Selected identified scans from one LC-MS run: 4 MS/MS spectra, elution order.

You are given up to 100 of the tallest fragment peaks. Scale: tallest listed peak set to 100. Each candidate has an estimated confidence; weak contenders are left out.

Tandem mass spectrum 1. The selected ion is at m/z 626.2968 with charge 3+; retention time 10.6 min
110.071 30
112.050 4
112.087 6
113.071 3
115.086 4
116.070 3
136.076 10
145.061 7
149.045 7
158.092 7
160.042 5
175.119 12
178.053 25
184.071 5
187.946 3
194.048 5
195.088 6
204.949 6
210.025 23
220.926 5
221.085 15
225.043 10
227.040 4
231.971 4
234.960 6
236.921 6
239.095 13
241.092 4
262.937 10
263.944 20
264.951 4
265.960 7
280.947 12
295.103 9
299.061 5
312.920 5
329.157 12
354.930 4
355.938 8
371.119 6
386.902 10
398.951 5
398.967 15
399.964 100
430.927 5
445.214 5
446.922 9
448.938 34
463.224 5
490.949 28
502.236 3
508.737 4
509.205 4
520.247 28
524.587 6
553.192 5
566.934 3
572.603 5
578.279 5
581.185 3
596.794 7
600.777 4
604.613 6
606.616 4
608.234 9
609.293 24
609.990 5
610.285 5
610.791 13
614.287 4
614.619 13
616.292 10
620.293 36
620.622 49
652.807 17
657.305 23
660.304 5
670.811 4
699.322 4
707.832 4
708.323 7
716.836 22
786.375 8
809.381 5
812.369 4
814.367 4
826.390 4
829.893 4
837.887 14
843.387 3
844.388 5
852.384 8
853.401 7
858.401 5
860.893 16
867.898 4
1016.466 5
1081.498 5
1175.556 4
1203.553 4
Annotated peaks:
175.119  y1 +R
463.224  y5
520.247  y6 +G
657.305  y7 +H
329.157  y7^2
609.293  y12^2
652.807  y13^2 +S
716.836  y14^2 +Q
578.279  y17^3 +GSR
145.061  b2 +GS
445.214  b5 +GSR
660.304  b7 +QS
844.388  b9 +PS
610.791  b12^2 +YGR
707.832  b14^2 +HG
158.092  y1-NH3
502.236  y6-H2O
853.401  y9-NH3
1016.466  y10-NH3
508.737  y10-NH3^2
600.777  y12-NH3^2
708.323  y14-NH3^2
786.375  y15-NH3^2
829.893  y16-NH3^2
858.401  y17-NH3^2
184.071  b3-H2O
1203.553  b12-NH3
670.811  b13-NH3^2
699.322  b14-NH3^2
814.367  b17-H2O^2
620.293  p-H2O^3
620.622  p-NH3^3
110.071  immonium H
112.087  immonium R-NH3
136.076  immonium Y
Proposed sequence: GSGSRQSPSYGRHGSGSGR 0.99
PTMs: none
Mass error: +0.1 ppm
Matched intensity: 39%
Backbone bonds with an ion: 9 of 18
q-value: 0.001
Species: Homo sapiens
Precursor neutral mass: 1875.869 Da

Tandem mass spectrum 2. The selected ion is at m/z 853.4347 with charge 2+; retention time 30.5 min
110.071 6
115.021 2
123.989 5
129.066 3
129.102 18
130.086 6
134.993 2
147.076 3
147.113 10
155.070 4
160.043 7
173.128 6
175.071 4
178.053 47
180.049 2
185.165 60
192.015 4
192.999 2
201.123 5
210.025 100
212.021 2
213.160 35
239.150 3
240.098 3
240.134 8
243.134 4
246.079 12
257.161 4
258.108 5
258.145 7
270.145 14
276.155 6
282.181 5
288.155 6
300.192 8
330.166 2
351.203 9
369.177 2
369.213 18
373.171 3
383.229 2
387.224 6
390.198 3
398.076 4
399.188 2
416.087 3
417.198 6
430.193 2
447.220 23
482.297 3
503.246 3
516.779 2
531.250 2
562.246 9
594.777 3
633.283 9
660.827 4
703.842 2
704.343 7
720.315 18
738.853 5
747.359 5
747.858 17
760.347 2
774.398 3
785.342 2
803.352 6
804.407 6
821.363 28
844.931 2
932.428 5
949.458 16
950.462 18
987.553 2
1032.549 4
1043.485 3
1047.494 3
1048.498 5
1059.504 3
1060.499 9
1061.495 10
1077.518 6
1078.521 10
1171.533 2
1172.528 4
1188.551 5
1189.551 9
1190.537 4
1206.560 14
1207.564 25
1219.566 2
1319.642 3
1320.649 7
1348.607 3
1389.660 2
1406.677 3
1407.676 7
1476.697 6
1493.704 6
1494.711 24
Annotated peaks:
147.113  y1 +K
276.155  y2 +E
390.198  y3 +N
447.220  y4 +G
562.246  y5 +D
633.283  y6 +A
720.315  y7 +S
821.363  y8 +T
949.458  y9 +K
1077.518  y10 +Q
1206.560  y11 +E
1319.642  y12 +I
1406.677  y13 +S
703.842  y13^2
1493.704  y14 +S
747.359  y14^2
213.160  b2 +VI
300.192  b3 +S
387.224  b4 +S
129.102  y1-H2O
130.086  y1-NH3
258.145  y2-H2O
373.171  y3-NH3
430.193  y4-NH3
803.352  y8-H2O
932.428  y9-NH3
1059.504  y10-H2O
1060.499  y10-NH3
1188.551  y11-H2O
594.777  y11-H2O^2
1389.660  y13-NH3
282.181  b3-H2O
369.213  b4-H2O
482.297  b5-H2O
185.165  a2
147.076  internal-SS-CO
173.128  internal-IS-CO
175.071  internal-SS
201.123  internal-IS
240.098  internal-EQ-H2O
243.134  internal-IE
257.161  internal-QK
258.108  internal-EQ
270.145  internal-ISS-H2O
288.155  internal-ISS
330.166  internal-SIE
417.198  internal-SSIE
950.462  y9+i
1061.495  y10-NH3+i
Proposed sequence: VISSIEQKTSADGNEK 0.99
PTMs: none
Mass error: +1.1 ppm
Matched intensity: 53%
Backbone bonds with an ion: 14 of 15
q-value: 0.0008
Species: Mus musculus
Precursor neutral mass: 1704.855 Da

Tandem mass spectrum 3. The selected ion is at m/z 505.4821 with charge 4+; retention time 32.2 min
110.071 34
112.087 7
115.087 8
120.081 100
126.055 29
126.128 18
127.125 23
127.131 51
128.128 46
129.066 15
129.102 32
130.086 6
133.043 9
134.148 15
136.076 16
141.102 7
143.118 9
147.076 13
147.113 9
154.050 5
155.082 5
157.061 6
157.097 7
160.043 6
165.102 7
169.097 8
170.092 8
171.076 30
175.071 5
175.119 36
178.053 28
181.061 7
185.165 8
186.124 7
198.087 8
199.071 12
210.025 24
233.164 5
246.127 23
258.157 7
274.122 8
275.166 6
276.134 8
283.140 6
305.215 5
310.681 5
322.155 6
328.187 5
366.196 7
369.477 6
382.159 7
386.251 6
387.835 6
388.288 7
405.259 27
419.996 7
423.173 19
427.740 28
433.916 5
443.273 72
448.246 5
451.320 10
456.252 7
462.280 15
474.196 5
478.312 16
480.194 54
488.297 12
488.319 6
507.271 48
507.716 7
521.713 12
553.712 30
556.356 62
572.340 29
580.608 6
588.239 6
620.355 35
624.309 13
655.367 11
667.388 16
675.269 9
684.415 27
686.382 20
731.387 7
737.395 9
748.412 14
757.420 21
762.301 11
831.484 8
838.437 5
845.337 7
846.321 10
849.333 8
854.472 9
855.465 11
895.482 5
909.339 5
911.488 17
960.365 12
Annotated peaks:
175.119  y1 +R
322.155  y2 +M(ox)
507.271  y4 +GK
620.355  y5 +I
310.681  y5^2
748.412  y6 +Q
895.482  y7 +F
448.246  y7^2
258.157  y2-CH4SO
386.251  y3-CH4SO
443.273  y4-CH4SO
556.356  y5-CH4SO
684.415  y6-CH4SO
731.387  y6-NH3
366.196  y6-NH3^2
831.484  y7-CH4SO
198.087  b2-H2O
199.071  b2-NH3
845.337  b8-H2O
846.321  b8-NH3
423.173  b8-H2O^2
960.365  b9-NH3
480.194  b9-H2O^2
553.712  b10-H2O^2
474.196  internal-SRDD
112.087  immonium R-NH3
120.081  immonium F
Proposed sequence: QSSSSRDDNM(ox)FQIGKM(ox)R 0.90
PTMs: oxidation on M10 and oxidation on M16
Mass error: +2.3 ppm
Matched intensity: 39%
Backbone bonds with an ion: 6 of 16
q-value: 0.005
Species: Mus musculus
Precursor neutral mass: 2017.899 Da

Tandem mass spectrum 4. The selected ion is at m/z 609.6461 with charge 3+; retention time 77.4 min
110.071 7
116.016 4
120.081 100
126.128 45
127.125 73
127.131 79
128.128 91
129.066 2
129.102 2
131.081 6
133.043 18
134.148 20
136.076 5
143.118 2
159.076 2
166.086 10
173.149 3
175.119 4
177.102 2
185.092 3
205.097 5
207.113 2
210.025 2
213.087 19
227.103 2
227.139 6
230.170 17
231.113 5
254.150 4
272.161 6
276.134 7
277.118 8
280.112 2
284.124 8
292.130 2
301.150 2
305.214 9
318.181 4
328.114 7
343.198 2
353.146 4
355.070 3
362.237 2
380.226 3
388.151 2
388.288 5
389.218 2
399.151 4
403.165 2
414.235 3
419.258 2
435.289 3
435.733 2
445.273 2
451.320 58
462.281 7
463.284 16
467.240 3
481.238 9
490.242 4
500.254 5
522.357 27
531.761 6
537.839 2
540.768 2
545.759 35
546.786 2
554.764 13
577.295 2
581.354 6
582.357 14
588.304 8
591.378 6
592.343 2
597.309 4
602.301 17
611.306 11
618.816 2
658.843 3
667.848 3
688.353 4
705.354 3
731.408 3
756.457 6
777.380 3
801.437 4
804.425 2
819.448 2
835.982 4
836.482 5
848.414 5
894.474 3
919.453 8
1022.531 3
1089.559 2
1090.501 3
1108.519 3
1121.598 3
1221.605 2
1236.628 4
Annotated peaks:
166.086  y1 +F
227.103  b2 +EP
819.448  b7
490.242  b8^2 +C(cam)
1108.519  b9 +E
554.764  b9^2
1221.605  b10 +L
611.306  b10^2
667.848  b11^2 +L
276.134  y2-H2O
277.118  y2-NH3
688.353  b6-H2O
801.437  b7-H2O
481.238  b8-H2O^2
1090.501  b9-H2O
545.759  b9-H2O^2
602.301  b10-H2O^2
658.843  b11-H2O^2
403.165  internal-LC(cam)E
110.071  immonium H
120.081  immonium F
133.043  immonium C(cam)
Proposed sequence: EPVSRHLC(cam)ELLAQQF 0.99
PTMs: carbamidomethylation on C8
Mass error: +1.1 ppm
Matched intensity: 27%
Backbone bonds with an ion: 7 of 14
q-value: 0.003
Species: Mus musculus
Precursor neutral mass: 1825.916 Da

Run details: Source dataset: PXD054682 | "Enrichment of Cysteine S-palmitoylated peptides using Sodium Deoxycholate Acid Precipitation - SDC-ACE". Organisms in this study: Acyrthosiphon pisum and Mus musculus. Carbonate membrane enrichment, NEM blocking of free cysteines, Lys-C/trypsin digestion, TMTpro labelling, SDC acid precipitation, DTT de-palmitoylation and iodoacetamide alkylation, high-pH RP fractionation into 20 fractions; nanoLC C18, Orbitrap Exploris 480, HCD. Proteolysis: trypsin. Fragmentation type: HCD.